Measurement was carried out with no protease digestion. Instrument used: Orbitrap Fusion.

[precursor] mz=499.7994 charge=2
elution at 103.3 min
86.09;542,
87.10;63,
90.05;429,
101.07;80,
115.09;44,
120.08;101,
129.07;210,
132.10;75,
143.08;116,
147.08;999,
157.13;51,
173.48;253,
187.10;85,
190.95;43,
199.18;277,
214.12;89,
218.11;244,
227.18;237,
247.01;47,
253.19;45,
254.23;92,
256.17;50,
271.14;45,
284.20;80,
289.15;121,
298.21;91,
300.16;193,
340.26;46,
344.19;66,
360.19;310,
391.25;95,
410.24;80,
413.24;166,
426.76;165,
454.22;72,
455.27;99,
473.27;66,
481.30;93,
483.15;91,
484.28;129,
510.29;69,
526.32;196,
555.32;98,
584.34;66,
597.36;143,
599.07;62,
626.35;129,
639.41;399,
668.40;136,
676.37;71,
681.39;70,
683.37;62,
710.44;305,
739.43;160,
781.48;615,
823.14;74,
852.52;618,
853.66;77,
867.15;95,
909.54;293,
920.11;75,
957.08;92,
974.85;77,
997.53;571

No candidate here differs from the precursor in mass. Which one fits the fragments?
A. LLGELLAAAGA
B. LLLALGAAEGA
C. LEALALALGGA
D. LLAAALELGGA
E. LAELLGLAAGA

The answer is A, LLGELLAAAGA. Matches among the b and y ions: 15 for A, 6 for B, 4 for C, 6 for D and 9 for E.

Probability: 0.99
Ion assignments:
| m/z | ion |
|---|---|
| 90.05 | y1 |
| 147.08 | y2 |
| 218.11 | y3 |
| 289.15 | y4 |
| 360.19 | y5 |
| 473.27 | y6 |
| 227.18 | b2 |
| 284.20 | b3 |
| 413.24 | b4 |
| 526.32 | b5 |
| 639.41 | b6 |
| 710.44 | b7 |
| 781.48 | b8 |
| 852.52 | b9 |
| 909.54 | b10 |
| 129.07 | y2-H2O |
| 271.14 | y4-H2O |
| 199.18 | a2 |
| 115.09 | int(AA-CO) |
| 143.08 | int(AA) |
| 214.12 | int(AAA) |
| 256.17 | int(LAA) |
| 298.21 | int(LLA) |
| 300.16 | int(LGE) |